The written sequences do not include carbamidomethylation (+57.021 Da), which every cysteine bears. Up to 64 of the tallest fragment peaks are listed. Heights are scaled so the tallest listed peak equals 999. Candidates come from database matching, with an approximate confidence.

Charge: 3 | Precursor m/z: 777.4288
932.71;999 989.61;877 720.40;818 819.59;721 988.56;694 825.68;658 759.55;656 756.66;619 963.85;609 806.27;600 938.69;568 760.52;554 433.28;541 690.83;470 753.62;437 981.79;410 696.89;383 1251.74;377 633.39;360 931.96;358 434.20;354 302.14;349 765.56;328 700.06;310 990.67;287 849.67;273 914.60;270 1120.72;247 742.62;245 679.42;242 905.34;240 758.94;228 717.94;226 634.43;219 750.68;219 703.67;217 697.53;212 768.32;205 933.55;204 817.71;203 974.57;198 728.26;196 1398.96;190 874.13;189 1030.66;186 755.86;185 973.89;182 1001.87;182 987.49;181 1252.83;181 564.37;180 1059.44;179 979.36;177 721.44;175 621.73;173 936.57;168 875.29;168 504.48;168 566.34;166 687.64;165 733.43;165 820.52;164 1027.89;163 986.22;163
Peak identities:
m/z 504.48: y4
m/z 633.39: y5
m/z 720.40: y6
m/z 819.59: y7
m/z 932.71: y8
m/z 696.89: y12++
m/z 753.62: y13++
m/z 817.71: y14++
m/z 874.13: y15++
m/z 697.53: b6
m/z 825.68: b7
m/z 938.69: b8
m/z 1398.96: b12
m/z 700.06: b12++
m/z 756.66: b13++
m/z 806.27: b14++
m/z 849.67: b15++
m/z 963.85: b17++
m/z 979.36: y17-H2O++
m/z 905.34: b16-H2O++
m/z 721.44: y6 M+1
m/z 820.52: y7 M+1
m/z 933.55: y8 M+1
Best candidate: ELLDLLQLPYSIIVSEVEEK
Conf.: firm
Alternative assignments: -
Modified residues: none | Molecular formula: C107H176N22O35 | Theoretical neutral mass: 2329.2668 Da | Bonds covered: 10 of 19 | Protein: dTTP/UTP pyrophosphatase (maf, Q02169) | Location: 16-35 | Taxon: Bacillus subtilis | Observed mass: 2329.265 Da | Order not shown by the fragments: E1-L5, P9-I12, E18-K20

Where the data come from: Source species: Bacillus subtilis subsp. subtilis str. 168. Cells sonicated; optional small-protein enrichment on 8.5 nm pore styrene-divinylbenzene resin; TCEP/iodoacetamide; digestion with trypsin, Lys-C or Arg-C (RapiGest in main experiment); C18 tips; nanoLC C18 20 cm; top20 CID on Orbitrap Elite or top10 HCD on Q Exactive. Conditions of this sample: strain: 168 trp+; material: cells (intracellular proteins); extract: Lys-C digest; method: LTQ Orbitrap Elite, CID. Enzyme: trypsin. MS/MS fragmentation: CID. Low-resolution MS/MS; allow 0.5 m/z on fragment masses.